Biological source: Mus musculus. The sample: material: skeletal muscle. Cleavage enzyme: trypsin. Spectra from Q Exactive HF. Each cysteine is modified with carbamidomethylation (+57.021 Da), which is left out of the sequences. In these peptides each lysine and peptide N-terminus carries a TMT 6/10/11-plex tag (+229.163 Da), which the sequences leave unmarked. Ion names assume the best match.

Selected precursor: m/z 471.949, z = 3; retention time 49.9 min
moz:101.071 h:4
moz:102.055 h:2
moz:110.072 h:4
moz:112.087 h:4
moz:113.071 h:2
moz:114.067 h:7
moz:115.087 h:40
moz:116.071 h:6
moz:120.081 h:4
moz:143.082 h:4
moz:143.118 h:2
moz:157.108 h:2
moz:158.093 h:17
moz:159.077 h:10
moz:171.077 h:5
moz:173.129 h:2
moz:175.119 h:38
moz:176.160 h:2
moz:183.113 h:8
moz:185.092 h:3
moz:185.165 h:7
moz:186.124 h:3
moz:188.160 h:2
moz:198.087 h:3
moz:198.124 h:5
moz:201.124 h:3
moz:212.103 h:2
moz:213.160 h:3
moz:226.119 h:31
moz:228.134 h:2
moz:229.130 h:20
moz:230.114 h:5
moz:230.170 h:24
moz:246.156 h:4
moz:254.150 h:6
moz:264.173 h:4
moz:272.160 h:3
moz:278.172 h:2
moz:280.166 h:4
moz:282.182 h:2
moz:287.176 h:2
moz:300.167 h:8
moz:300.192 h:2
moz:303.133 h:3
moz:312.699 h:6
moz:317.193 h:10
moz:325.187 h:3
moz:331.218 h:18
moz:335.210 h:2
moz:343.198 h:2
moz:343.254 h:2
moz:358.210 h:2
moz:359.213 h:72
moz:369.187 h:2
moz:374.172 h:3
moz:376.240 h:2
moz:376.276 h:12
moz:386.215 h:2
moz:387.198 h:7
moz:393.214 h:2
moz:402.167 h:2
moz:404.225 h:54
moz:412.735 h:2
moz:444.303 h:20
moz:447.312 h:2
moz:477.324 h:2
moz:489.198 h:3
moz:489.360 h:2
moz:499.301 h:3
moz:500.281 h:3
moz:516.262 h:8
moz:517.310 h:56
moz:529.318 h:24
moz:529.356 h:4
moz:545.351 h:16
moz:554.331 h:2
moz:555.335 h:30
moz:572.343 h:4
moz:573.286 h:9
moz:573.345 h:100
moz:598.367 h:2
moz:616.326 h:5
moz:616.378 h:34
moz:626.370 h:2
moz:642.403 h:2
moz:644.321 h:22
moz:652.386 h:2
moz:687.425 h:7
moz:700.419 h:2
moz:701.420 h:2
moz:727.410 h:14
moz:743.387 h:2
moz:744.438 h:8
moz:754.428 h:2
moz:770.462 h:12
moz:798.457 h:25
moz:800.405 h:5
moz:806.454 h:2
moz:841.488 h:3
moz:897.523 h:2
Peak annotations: imm Q = 101.071; imm E = 102.055; imm R-NH3 = 112.087; internal AA-CO = 115.087; internal AA = 143.082; y1-H2O = 157.108; y1-NH3 = 158.093; internal SA = 159.077; internal IS-CO = 173.129; y1 = 175.119; internal IS-H2O = 183.113; internal VI-CO = 185.165; internal PQ-CO = 198.124; internal IS = 201.124; internal SAA-H2O = 212.103; internal VI = 213.160; internal PQ = 226.119; internal QV = 228.134; y2-NH3 = 229.130; internal SAA = 230.114; tag ion = 230.170; y2 = 246.156; internal ISA-H2O = 254.150; internal ISA = 272.160; internal VIS-H2O = 282.182; y3-NH3 = 300.167; internal VIS = 300.192; y3 = 317.193; internal PQV = 325.187; a1 = 331.218; internal ISAA = 343.198; b1 = 359.213; y4-H2O = 386.215; y4-NH3 = 387.198; y4 = 404.225; y8-NH3^2 = 412.735; a2 = 444.303; y5-H2O = 499.301; y5-NH3 = 500.281; y5 = 517.310; a3 = 545.351; b3-H2O = 555.335; b3 = 573.345; y6-H2O = 598.367; y6 = 616.378; b4-H2O = 652.386; y7-NH3 = 727.410; y7 = 744.438; a5 = 770.462; b5 = 798.457; y8 = 841.488; b6 = 897.523
First choice: ELTPQVISAAR
Match probability: 0.99
PTMs: only the fixed ones
Calculated mass: 1412.8190 Da
Cleavages seen: 9 of 10
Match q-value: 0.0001
Organism: Mus musculus
Precursor neutral mass: 1412.825 Da
Order taken from the database: L2-T3